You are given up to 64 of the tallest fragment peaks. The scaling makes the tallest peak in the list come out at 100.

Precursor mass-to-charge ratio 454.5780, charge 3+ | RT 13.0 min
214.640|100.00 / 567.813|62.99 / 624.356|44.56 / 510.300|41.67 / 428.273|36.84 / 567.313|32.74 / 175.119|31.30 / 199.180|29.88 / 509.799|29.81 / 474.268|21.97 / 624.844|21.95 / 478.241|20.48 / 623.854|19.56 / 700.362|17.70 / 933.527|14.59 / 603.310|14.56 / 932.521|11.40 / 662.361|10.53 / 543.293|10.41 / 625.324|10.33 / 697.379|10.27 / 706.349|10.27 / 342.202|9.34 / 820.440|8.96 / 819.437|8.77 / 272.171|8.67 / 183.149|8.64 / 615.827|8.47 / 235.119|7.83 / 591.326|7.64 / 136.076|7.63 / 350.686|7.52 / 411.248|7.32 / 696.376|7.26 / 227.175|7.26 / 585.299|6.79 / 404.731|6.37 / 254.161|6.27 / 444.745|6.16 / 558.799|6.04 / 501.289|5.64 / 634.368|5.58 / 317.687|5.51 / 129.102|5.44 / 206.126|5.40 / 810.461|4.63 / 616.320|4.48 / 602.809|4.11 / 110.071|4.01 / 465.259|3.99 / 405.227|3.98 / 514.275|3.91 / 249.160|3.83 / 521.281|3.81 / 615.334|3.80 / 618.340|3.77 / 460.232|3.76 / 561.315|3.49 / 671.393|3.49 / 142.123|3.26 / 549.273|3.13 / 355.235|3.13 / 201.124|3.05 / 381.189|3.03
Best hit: LYRQTPEGIER
ID confidence: 0.99
Formula: C59H96N18O19 | Calculated monoisotopic mass: 1360.7099 Da | Matched intensity: 17% | Taxon: Akkermansia muciniphila | Measured neutral mass: 1360.712 Da | Order not shown by the fragments: L1-Y2, R3-Q4, G8-E10
Matched peaks:
214.640|100.00 = ? / 567.813|62.99 = ? / 624.356|44.56 = ? / 510.300|41.67 = ? / 428.273|36.84 = ? / 567.313|32.74 = ? / 175.119|31.30 = y(1) / 199.180|29.88 = ? / 509.799|29.81 = ? / 474.268|21.97 = y(4) / 624.844|21.95 = ? / 478.241|20.48 = ? / 623.854|19.56 = ? / 700.362|17.70 = y(6) / 933.527|14.59 = ? / 603.310|14.56 = y(5) / 932.521|11.40 = ? / 662.361|10.53 = b(5) / 543.293|10.41 = y(9)^2+ / 625.324|10.33 = ? / 697.379|10.27 = ? / 706.349|10.27 = ? / 342.202|9.34 = ? / 820.440|8.96 = ? / 819.437|8.77 = ? / 272.171|8.67 = ? / 183.149|8.64 = ? / 615.827|8.47 = ? / 235.119|7.83 = ? / 591.326|7.64 = ? / 136.076|7.63 = immonium Y / 350.686|7.52 = y(6)^2+ / 411.248|7.32 = ? / 696.376|7.26 = ? / 227.175|7.26 = ? / 585.299|6.79 = y(5)-H2O / 404.731|6.37 = ? / 254.161|6.27 = ? / 444.745|6.16 = ? / 558.799|6.04 = ? / 501.289|5.64 = ? / 634.368|5.58 = a(5) / 317.687|5.51 = ? / 129.102|5.44 = ? / 206.126|5.40 = ? / 810.461|4.63 = ? / 616.320|4.48 = ? / 602.809|4.11 = ? / 110.071|4.01 = ? / 465.259|3.99 = ? / 405.227|3.98 = ? / 514.275|3.91 = ? / 249.160|3.83 = a(2) / 521.281|3.81 = ? / 615.334|3.80 = ? / 618.340|3.77 = ? / 460.232|3.76 = ? / 561.315|3.49 = b(4) / 671.393|3.49 = ? / 142.123|3.26 = ? / 549.273|3.13 = ? / 355.235|3.13 = ? / 201.124|3.05 = ? / 381.189|3.03 = ?
Likely also present: ILDLPHKDPRR [z=3] - b(2) 227.175, b(3) 342.202, y(3) 428.273, y(5) 671.393, b(8) 932.521

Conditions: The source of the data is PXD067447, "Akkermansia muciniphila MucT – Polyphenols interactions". The sample was taken from Akkermansia muciniphila ATCC BAA-835. Sample conditions: strain: MucT (ATCC BAA-835); material: cells; medium: basal medium; treatment: vehicle control; time: 12 h. Proteins were digested with trypsin. MS/MS on Orbitrap Exploris 480, fragmentation by HCD.